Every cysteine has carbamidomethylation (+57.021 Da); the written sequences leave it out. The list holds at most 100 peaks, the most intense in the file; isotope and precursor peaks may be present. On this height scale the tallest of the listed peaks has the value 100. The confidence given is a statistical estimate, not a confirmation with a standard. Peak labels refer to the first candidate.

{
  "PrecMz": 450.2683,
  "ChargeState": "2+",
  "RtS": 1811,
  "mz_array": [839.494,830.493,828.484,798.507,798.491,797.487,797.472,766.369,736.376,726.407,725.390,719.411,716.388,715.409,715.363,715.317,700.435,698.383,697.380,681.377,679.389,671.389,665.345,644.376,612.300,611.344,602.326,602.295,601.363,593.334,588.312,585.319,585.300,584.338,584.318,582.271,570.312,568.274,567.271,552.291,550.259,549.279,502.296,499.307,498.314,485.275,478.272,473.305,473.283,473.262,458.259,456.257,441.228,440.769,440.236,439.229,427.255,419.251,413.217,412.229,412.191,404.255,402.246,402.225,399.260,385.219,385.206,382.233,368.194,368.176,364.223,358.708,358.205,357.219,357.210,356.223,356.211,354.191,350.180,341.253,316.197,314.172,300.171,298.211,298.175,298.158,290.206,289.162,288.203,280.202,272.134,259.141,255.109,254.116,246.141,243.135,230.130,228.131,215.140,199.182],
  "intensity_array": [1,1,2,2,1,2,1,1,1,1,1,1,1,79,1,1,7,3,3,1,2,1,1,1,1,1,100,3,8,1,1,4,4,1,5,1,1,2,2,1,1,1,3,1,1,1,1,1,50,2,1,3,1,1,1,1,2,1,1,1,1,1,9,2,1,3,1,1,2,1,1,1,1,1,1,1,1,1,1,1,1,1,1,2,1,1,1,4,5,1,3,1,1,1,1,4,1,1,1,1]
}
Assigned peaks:
y2: 289.162
y3: 402.246
y4: 473.283
y5: 602.326
y6: 715.409
y6^2: 358.205
b3: 298.211
b4: 427.255
y2-NH3: 272.134
y3-NH3: 385.219
y4-NH3: 456.257
y5-H2O: 584.318
y5-NH3: 585.300
b3-H2O: 280.202
a4: 399.260
int IE-CO: 215.140
int IE: 243.135
int IEA: 314.172
y5-H2O M+1: 585.319
Top candidate: ALIEALNR (near certain, 99%)
Molecular formula: C39H70N12O12 | Monoisotopic mass: 898.5236 Da | Error: -1.7 ppm | Matched intensity: 76% | Cleavages seen: 5 of 7 | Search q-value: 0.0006 | Protein match: Large ribosomal subunit protein uL1 (rplA, B8H0P3) | Location: 189-196 | Organism: Caulobacter vibrioides | Measured neutral mass: 898.522 Da
Another precursor seems to contribute: TPVVVDLR, 2+, precursor 449.77. Ions: y2 288.203, b3 298.175, y4 502.296, y5 601.363, b6 611.344, y6 700.435, y7 797.487

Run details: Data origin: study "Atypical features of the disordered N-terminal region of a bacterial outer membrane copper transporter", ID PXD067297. Organism of origin: Caulobacter vibrioides NA1000. Experimental condition: strain: NA1000; medium: PYE. Digestion was done with trypsin. Data acquired on timsTOF Pro.